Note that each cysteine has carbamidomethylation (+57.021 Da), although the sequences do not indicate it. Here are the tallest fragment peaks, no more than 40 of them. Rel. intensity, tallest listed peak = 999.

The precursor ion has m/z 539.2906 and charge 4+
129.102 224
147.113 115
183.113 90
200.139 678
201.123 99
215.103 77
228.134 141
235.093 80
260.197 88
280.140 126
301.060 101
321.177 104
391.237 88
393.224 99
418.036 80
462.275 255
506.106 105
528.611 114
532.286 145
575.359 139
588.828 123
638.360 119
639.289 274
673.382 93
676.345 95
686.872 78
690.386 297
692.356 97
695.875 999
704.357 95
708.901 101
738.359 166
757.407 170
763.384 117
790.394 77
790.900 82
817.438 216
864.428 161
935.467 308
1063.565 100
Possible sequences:
  AAHLMDVAGNKTAALDIAMIK, very strong
Mods: none; Error: -0.2 ppm; From protein: Acyl-CoA dehydrogenase family member 10 (Acad10, Q8K370)
Fragment annotation: [(129.102, "y1-H2O"), (147.113, "y1"), (228.134, "internal VAG"), (260.197, "y2"), (280.140, "b3"), (391.237, "y3"), (393.224, "b4"), (462.275, "y4"), (575.359, "y5"), (639.289, "b6"), (673.382, "y13^2"), (676.345, "b14^2"), (690.386, "y6"), (708.901, "y14^2"), (738.359, "b7"), (790.394, "b16^2"), (790.900, "b16^2 13C")]

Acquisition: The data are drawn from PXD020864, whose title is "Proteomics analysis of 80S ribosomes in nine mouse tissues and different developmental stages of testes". Organism: Mus musculus. Sample details: material: kidney; time: adult; extract: 80S ribosome (monosome) proteins. Proteolysis was carried out with trypsin. MS2 spectra: HCD, acquired on Orbitrap Fusion Lumos.